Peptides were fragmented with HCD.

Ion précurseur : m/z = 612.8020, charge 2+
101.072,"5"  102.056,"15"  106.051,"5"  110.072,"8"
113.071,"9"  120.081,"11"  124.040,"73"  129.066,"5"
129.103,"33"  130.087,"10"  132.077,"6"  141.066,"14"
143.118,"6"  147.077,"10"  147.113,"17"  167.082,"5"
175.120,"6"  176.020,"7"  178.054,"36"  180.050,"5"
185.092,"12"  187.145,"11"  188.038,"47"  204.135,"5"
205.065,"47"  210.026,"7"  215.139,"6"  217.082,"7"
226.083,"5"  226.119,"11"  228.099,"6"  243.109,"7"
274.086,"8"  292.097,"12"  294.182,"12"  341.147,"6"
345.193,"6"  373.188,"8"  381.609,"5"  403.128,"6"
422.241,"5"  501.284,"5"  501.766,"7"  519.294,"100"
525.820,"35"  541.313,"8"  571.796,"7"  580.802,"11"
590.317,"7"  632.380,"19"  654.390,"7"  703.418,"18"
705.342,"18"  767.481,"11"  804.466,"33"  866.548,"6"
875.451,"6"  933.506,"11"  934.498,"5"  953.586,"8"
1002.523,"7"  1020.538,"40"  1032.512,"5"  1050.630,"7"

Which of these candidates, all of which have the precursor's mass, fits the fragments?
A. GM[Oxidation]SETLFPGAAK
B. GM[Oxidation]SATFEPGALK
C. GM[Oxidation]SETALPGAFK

C, that is, GM[Oxidation]SETALPGAFK. Matched b and y ions stand at 7 for A, 5 for B and 11 for C.

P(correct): 0.99
Assigned peaks: internal-GA-CO at 101.072; imm(E) at 102.056; imm(F) at 120.081; internal-GA at 129.066; y1-H2O at 129.103; y1-NH3 at 130.087; b2-CH4SO at 141.066; y1 at 147.113; b2 at 205.065; internal-SE at 217.082; internal-PGA at 226.119; b3-CH4SO at 228.099; b3-H2O at 274.086; b3 at 292.097; y2 at 294.182; internal-PGAF at 373.188; b4-H2O at 403.128; y4 at 422.241; y10-H2O++ at 501.766; y5 at 519.294; parent-CH4SO++ at 580.802; y6 at 632.380; y7 at 703.418; y8 at 804.466; y9 at 933.506; y10-H2O at 1002.523; y10 at 1020.538